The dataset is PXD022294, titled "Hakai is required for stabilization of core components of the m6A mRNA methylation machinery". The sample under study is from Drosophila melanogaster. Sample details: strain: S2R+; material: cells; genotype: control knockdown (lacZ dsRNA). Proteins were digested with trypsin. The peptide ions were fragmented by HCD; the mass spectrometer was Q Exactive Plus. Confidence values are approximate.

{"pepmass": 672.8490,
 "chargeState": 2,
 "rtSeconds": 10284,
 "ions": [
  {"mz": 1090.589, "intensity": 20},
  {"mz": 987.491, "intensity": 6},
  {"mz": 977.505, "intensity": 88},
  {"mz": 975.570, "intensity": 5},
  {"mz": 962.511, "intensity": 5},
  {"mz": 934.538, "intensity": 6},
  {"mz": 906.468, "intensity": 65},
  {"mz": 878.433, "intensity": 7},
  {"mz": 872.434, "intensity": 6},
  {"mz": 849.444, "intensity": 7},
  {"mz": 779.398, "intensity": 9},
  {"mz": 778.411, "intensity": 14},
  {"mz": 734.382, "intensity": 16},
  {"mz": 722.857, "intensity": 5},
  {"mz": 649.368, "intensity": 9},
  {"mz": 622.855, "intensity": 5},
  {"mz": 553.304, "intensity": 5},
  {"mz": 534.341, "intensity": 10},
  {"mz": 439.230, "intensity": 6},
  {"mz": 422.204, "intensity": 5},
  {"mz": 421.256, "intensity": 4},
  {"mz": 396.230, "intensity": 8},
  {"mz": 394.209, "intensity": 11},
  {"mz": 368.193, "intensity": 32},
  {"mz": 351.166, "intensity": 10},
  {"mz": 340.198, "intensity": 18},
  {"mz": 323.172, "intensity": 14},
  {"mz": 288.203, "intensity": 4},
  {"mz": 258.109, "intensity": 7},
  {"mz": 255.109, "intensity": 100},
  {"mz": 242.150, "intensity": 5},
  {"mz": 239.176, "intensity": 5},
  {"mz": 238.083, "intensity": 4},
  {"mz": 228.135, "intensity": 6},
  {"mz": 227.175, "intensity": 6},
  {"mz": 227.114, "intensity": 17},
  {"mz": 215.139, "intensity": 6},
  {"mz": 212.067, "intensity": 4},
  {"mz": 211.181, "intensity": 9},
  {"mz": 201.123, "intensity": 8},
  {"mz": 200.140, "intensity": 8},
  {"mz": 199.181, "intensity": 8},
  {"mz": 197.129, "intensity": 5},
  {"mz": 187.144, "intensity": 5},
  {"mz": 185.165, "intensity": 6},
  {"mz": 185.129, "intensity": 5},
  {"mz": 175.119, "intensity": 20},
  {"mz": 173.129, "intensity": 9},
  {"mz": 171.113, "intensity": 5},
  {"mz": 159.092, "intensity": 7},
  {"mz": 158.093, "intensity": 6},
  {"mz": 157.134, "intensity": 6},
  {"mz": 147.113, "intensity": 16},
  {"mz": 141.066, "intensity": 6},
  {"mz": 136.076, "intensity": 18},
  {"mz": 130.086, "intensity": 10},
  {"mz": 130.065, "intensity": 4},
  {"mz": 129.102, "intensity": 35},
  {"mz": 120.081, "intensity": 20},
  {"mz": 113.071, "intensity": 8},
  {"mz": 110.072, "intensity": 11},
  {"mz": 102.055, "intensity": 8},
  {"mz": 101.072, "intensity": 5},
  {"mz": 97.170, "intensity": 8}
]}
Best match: (+26)-NNLAGAEDLFVR (0.80)
Measured neutral mass: 1343.683 Da
Peaks accounted for: 175.12 (y1), 421.26 (y3), 534.34 (y4), 649.37 (y5), 778.41 (y6), 849.44 (y7), 906.47 (y8), 977.51 (y9), 1090.59 (y10), 141.07 (b1), 255.11 (b2), 368.19 (b3), 439.23 (b4), 158.09 (y1-NH3), 238.08 (b2-NH3), 351.17 (b3-NH3), 422.20 (b4-NH3), 113.07 (a1), 227.11 (a2), 340.20 (a3), 157.13 (int LA-CO), 185.13 (int LA), 200.14 (int NL-CO), 228.14 (int NL), 242.15 (int LAG), 258.11 (int GAE), 102.06 (immonium E), 120.08 (immonium F)